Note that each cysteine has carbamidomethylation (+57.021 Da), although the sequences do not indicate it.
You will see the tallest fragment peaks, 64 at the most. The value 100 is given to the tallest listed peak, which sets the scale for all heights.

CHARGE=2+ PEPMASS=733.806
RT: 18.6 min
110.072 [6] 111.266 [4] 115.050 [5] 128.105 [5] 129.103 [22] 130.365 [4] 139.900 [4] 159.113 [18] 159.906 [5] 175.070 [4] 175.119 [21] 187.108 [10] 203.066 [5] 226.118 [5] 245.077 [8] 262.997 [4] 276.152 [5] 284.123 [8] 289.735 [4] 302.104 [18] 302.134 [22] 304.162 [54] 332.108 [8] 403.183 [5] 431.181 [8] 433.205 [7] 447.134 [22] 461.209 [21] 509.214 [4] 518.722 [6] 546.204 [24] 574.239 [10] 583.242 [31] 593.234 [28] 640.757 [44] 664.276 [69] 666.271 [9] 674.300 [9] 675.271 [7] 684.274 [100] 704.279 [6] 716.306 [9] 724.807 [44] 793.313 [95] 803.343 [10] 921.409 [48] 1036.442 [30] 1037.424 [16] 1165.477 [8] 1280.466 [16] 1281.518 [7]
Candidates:
#1 VSDEDKEACEER 0.99
Elemental formula: C56H91N17O27S | Theoretical neutral mass: 1465.5991 Da | Intensity explained: 83% | Cleavages seen: 11 of 11 | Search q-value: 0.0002 | Neutral mass: 1465.597 Da | Residues the ladder does not order: none
Assigned peaks: 175.119: y1, 304.162: y2, 433.205: y3, 593.234: y4, 664.276: y5, 793.313: y6, 921.409: y7, 461.209: y7++, 1036.442: y8, 518.722: y8++, 1165.477: y9, 583.242: y9++, 640.757: y10++, 684.274: y11++, 187.108: b2, 302.134: b3, 431.181: b4, 546.204: b5, 674.300: b6, 803.343: b7, 574.239: y9-H2O++, 675.271: y11-H2O++, 284.123: b3-H2O, 159.113: a2, 403.183: a4, 724.807: prec-H2O++, 175.070: internal SD-CO, 203.066: internal SD, 245.077: internal DE, 332.108: internal SDE, 447.134: internal SDED

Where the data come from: The sample was sourced from Arabidopsis thaliana. Proteins were proteolysed with trypsin. Instrument: Q Exactive HF (fragmentation by HCD).